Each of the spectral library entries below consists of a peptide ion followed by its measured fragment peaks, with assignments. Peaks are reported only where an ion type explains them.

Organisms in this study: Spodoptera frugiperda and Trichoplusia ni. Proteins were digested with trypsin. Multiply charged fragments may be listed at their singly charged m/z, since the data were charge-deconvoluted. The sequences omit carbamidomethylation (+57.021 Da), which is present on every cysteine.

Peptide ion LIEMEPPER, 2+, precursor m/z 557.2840
175.120,5 "y1+"
199.181,47 "a2+"
215.139,3 "int(IE-CO)"
227.176,19 "b2+"
233.095,3 "int(EM-CO)"
243.080,2 "int(EM-H2O)"
243.134,6 "int(IE)"
249.637,6 "y4++"
261.091,3 "int(EM)"
356.218,10 "b3+"
372.123,1 "int(EME-H2O)"
374.176,1 "int(IEM)"
390.133,2 "int(EME)"
401.215,4 "y3+"
481.240,6 "y4-NH3+"
498.267,67 "y4+"
503.215,1 "int(IEME)"
609.303,2 "y5-H2O+"
627.310,14 "y5+"
758.351,32 "y6+"
869.382,10 "y7-H2O+"
887.393,100 "y7+"
1000.475,8 "y8+"
Estimated probability: 99%